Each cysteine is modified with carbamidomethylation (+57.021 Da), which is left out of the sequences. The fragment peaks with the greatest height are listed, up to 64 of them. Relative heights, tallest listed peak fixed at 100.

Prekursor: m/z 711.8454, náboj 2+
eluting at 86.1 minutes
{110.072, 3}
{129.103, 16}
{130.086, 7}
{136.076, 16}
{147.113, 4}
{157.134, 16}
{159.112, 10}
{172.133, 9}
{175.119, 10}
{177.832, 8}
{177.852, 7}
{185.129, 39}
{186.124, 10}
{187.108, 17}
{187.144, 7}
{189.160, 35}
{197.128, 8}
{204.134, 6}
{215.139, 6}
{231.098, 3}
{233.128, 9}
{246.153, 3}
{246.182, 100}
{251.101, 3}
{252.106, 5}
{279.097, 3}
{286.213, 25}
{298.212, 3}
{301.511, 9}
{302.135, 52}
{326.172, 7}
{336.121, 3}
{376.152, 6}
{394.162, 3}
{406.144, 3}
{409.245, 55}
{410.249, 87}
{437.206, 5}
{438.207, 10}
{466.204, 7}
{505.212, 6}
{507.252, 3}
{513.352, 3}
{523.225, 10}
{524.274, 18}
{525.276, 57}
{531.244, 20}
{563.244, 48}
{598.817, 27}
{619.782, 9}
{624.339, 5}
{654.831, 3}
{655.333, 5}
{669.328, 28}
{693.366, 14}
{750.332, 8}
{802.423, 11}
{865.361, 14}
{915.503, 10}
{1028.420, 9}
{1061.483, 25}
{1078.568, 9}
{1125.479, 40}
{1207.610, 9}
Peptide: ALLPYDQYM[Oxidation]HR 95%
Chemical formula: C64H95N17O18S; Precursor error: +0.1 ppm; Neutral mass: 1421.676 Da; Cleavage: one end was not made by the enzyme; Stretches of unproven order: A1-L2, Q7-H10
Marked peaks: 110.072 -> immonium H, 136.076 -> immonium Y, 157.134 -> a2, 175.119 -> y1, 185.129 -> b2, 298.212 -> b3, 376.152 -> internal-PYD, 531.244 -> y8-CH4SO++, 563.244 -> y8++, 619.782 -> y9++, 750.332 -> y5, 865.361 -> y6, 1028.420 -> y7, 1061.483 -> y8-CH4SO, 1125.479 -> y8

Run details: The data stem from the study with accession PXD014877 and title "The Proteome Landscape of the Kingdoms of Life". Sample conditions: organism: Gallus gallus; fraction: high-pH fraction 7. Protease: trypsin. Setup: Q Exactive, HCD.